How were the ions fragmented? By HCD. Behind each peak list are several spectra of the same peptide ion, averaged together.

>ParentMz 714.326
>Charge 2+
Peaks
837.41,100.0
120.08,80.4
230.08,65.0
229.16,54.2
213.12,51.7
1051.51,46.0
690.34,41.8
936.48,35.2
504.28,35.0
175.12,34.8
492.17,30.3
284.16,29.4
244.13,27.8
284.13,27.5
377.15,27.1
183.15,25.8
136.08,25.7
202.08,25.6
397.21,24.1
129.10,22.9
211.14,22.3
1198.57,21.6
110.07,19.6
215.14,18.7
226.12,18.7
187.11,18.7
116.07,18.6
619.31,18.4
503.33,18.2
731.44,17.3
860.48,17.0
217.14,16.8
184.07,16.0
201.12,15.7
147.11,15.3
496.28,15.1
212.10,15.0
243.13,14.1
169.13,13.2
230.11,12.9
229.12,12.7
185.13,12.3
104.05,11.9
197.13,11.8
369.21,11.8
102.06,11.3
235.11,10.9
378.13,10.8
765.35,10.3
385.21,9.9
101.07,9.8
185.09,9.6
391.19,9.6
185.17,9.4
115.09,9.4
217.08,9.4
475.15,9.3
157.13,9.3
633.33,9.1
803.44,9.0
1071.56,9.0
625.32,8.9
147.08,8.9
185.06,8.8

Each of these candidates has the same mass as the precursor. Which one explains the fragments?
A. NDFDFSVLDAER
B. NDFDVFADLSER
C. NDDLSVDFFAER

NDFDVFADLSER, listed as B.

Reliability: very strong
Assignments: 102.06 (imm(E)) | 120.08 (imm(F)) | 175.12 (y1) | 201.12 (internal-LS) | 202.08 (a2) | 217.08 (internal-SE) | 229.12 (internal-DL) | 230.08 (b2) | 377.15 (b3) | 378.13 (internal-DFD) | 391.19 (y3) | 475.15 (b4-NH3) | 492.17 (b4) | 504.28 (y4) | 619.31 (y5) | 690.34 (y6) | 837.41 (y7) | 936.48 (y8) | 1051.51 (y9) | 1198.57 (y10)